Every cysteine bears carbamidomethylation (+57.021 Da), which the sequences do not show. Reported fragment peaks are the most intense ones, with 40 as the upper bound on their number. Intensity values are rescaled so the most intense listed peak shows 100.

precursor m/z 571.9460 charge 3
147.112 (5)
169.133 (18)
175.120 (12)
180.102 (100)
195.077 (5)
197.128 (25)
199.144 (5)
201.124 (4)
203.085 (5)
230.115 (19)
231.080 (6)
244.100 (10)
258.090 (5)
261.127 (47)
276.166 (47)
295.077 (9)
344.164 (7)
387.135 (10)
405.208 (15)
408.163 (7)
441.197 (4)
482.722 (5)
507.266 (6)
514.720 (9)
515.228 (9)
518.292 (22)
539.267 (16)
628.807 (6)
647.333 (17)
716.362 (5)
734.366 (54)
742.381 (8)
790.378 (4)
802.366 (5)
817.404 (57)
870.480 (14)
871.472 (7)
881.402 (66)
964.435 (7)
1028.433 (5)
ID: TQVEPCEPANDAVRK, 90%
Mods: only the fixed ones
Chemical formula: C70H116N22O26S
Error: +0.6 ppm
Intensity explained: 7%
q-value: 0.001
Organism: Rattus norvegicus
Stretches of unproven order: T1-Q2, V3-E4, P5-E7, P8-R14
Peak labels:
147.112 (5) <y1>
169.133 (18) <n/a>
175.120 (12) <n/a>
180.102 (100) <n/a>
195.077 (5) <n/a>
197.128 (25) <n/a>
199.144 (5) <n/a>
201.124 (4) <n/a>
203.085 (5) <n/a>
230.115 (19) <b2>
231.080 (6) <n/a>
244.100 (10) <n/a>
258.090 (5) <n/a>
261.127 (47) <n/a>
276.166 (47) <n/a>
295.077 (9) <n/a>
344.164 (7) <n/a>
387.135 (10) <n/a>
405.208 (15) <n/a>
408.163 (7) <n/a>
441.197 (4) <b4-17>
482.722 (5) <n/a>
507.266 (6) <n/a>
514.720 (9) <n/a>
515.228 (9) <n/a>
518.292 (22) <n/a>
539.267 (16) <n/a>
628.807 (6) <y11^2+>
647.333 (17) <n/a>
716.362 (5) <n/a>
734.366 (54) <n/a>
742.381 (8) <n/a>
790.378 (4) <n/a>
802.366 (5) <n/a>
817.404 (57) <n/a>
870.480 (14) <y8>
871.472 (7) <n/a>
881.402 (66) <n/a>
964.435 (7) <n/a>
1028.433 (5) <n/a>

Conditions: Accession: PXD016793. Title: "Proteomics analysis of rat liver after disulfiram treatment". The sample under study is from Rattus norvegicus. Sample details: strain: Sprague-Dawley; material: liver; treatment: none (standard diet alone); dose: 0 mg/kg body weight; medium: standard diet; time: 12 weeks. Digested with trypsin. Acquired on Q Exactive with HCD.